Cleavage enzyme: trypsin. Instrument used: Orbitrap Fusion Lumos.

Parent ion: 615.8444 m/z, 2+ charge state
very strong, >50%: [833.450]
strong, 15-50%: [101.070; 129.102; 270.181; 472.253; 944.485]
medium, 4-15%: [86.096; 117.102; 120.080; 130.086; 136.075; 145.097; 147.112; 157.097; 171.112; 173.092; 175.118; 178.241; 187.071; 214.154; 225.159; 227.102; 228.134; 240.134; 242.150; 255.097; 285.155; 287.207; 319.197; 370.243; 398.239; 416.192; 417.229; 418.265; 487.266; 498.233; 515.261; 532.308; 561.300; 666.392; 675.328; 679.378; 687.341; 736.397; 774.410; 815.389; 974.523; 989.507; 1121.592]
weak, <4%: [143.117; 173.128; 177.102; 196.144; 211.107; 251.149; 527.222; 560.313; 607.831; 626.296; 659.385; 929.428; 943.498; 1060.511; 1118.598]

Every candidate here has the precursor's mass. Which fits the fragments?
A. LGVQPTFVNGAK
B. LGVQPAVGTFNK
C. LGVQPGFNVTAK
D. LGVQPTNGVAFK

Candidate C. Per candidate, the matched b and y ions number 7 for A, 7 for B, 11 for C and 7 for D.

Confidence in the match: 99%
Fragment assignments:
imm. L/I: 86.096
imm. Q: 101.070
imm. F: 120.080
y1-H2O: 129.102
y1-NH3: 130.086
a2: 143.117
internal TA-CO: 145.097
y1: 147.112
internal GV: 157.097
b2: 171.112
internal TA: 173.092
internal VQ: 228.134
b3: 270.181
internal GVQ: 285.155
y3: 319.197
a4: 370.243
b4: 398.239
internal PGFN: 416.192
y8++: 417.229
y4: 418.265
y9-H2O++: 472.253
internal PGFNV: 515.261
y5: 532.308
y6: 679.378
y7: 736.397
y8: 833.450
y9-H2O: 943.498
y9-NH3: 944.485